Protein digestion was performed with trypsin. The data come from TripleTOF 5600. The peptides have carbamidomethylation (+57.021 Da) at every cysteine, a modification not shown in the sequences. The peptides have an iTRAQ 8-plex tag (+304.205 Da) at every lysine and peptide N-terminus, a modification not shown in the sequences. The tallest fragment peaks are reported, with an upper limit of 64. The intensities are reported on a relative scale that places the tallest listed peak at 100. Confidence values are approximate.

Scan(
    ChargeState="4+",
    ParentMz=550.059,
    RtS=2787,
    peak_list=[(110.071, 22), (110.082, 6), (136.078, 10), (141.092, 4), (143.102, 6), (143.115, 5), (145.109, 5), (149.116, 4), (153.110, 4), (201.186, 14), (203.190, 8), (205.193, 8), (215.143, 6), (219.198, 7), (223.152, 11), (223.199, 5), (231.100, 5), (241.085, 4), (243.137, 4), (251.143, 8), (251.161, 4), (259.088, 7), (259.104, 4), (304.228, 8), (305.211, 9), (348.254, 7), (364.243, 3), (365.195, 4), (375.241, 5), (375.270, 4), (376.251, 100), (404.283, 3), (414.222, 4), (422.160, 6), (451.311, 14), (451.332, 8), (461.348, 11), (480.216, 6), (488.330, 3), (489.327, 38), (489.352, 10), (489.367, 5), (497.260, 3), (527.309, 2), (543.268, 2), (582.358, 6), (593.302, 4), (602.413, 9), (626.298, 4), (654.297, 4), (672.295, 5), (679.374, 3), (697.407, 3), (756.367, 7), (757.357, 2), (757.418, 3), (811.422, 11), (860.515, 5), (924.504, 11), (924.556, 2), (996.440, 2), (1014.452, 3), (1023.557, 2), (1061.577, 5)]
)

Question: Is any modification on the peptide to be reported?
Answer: None to report.

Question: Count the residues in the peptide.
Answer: It contains 13 residues.

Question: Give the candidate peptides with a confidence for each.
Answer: AIIEEYLHLNDMK (confidence 0.99)

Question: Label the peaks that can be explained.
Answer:
ion	m/z
y1 +K	451.311
y2 +M	582.358
y4 +ND	811.422
y5 +L	924.504
y6 +H	1061.577
b1 +A	376.251
b2 +I	489.327
b3 +I	602.413
b5 +EE	860.515
b6 +Y	1023.557
y3-H2O	679.374
a1	348.254
internal EE	259.088
internal HLND	480.216
H immonium	110.071
Y immonium	136.078
whole tag	305.211